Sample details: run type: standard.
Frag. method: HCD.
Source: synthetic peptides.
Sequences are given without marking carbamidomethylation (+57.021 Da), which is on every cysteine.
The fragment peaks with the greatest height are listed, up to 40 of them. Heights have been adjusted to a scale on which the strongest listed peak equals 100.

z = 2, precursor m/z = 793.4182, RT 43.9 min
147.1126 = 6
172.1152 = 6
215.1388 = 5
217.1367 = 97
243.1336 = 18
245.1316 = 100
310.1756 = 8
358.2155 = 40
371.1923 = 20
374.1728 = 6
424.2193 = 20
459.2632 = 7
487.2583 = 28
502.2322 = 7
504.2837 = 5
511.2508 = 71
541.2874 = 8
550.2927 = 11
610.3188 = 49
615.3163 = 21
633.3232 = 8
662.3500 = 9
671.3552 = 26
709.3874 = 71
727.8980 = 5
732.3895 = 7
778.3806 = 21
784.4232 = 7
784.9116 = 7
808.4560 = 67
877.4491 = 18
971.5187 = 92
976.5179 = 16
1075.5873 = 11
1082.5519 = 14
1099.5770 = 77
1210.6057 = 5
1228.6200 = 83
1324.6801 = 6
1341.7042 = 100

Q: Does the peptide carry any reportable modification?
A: No.

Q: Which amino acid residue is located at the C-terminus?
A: That is lysine (K).

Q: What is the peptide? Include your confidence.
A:
1. MILEQYVVVSNYK | 0.99

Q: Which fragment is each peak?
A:
* 147.11 = y1
* 215.14 = int LE-28
* 217.14 = a2
* 243.13 = int LE
* 245.13 = b2
* 310.18 = y2
* 358.22 = b3
* 371.19 = int LEQ
* 424.22 = y3
* 459.26 = a4
* 487.26 = b4
* 511.25 = y4
* 541.29 = y9-18^2
* 550.29 = y9^2
* 610.32 = y5
* 615.32 = b5
* 662.35 = y11-18^2
* 671.36 = y11^2
* 709.39 = y6
* 727.90 = y12^2
* 778.38 = b6
* 784.91 = precursor-17^2
* 808.46 = y7
* 877.45 = b7
* 971.52 = y8
* 976.52 = b8
* 1075.59 = b9
* 1082.55 = y9-17
* 1099.58 = y9
* 1210.61 = y10-18
* 1228.62 = y10
* 1324.68 = y11-17
* 1341.70 = y11